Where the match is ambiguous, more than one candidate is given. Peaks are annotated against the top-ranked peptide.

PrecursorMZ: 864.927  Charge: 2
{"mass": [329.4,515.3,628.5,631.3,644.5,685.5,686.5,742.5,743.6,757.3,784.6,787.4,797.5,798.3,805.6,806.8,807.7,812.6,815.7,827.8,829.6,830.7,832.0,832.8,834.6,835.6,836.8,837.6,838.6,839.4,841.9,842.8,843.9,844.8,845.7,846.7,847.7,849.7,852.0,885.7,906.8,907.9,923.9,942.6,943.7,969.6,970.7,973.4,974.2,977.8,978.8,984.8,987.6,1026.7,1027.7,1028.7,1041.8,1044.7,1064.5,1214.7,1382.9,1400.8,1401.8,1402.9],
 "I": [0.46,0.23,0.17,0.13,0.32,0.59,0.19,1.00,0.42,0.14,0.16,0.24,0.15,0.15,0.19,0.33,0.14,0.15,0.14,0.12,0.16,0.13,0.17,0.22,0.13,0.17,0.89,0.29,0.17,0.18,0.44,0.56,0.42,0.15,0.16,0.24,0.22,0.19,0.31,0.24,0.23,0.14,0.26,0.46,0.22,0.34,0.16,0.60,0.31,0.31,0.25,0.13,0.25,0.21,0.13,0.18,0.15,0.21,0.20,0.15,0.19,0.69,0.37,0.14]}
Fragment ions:
y3 +PGR	329.4
y4 +E[+57.0215]	515.3
y5 +L	628.5
y6 +G	685.5
y7 +G	742.5
y9 +TV	942.6
y10 +V	1041.8
y16++	815.7
b8	787.4
b10 +TV	987.6
b11 +G	1044.7
b13 +GL	1214.7
b14 +E[+57.0215]	1400.8
b10-H2O	969.6
y6 13C	686.5
y7 13C	743.6
y9 13C	943.7
b10-H2O 13C	970.7
b14 13C	1401.8
Top hit: VGGEESEVTVGGLE[+57.0215]PGR (confidence 0.90)
Mods: carbamidomethylation on E14
Chemical formula: C71H117N21O29
Intensity explained: 38%
Bond coverage: 8 of 16
Residues whose order the peaks leave open: G2-E7, T9-V10, P15-R17

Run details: Taxon: Homo sapiens. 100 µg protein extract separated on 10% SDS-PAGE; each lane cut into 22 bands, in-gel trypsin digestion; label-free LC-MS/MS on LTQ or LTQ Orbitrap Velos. Recorded for this sample: material: carotid atherosclerotic plaque tissue; clinical group: carotid atherosclerosis; method: SDS-PAGE in-gel tryptic digest, label-free LC-MS/MS; fraction: gel band 1. Proteins were digested with trypsin. The peptide ions were fragmented by CID. Fragment masses are of low resolution, good to about 0.5 m/z.